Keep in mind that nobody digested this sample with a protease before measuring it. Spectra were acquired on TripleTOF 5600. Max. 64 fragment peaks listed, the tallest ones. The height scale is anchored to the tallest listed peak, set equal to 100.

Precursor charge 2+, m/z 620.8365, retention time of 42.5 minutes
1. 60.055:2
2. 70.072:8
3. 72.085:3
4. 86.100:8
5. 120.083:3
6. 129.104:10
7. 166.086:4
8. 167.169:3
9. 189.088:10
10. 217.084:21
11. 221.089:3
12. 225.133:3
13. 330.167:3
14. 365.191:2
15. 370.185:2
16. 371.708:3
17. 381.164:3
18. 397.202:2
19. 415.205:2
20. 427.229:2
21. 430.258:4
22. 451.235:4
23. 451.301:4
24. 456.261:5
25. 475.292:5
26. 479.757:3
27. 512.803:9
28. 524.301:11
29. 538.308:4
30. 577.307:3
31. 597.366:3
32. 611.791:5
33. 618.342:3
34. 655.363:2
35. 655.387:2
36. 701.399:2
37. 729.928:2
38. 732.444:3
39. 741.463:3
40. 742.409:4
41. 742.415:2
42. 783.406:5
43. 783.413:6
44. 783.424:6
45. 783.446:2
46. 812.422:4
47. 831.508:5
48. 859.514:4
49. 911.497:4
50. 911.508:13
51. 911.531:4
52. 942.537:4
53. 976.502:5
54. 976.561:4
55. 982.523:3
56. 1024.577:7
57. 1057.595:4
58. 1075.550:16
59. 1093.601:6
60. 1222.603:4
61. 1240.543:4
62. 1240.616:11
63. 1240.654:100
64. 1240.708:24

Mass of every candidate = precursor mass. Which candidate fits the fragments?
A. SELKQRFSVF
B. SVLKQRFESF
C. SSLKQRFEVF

Answer: A, SELKQRFSVF. In terms of matched b and y ions, the counts are 13 for A, 4 for B and 3 for C.

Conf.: 0.99
Annotated peaks:
120.083  imm(F)
166.086  y1
189.088  a2
217.084  b2
330.167  b3
371.708  b6^2
456.261  y7^2
479.757  b8-18^2
512.803  y8^2
538.308  b9^2
655.363  y5
742.415  b6
783.413  y6
911.508  y7
976.502  b8
1024.577  y8
1057.595  b9-18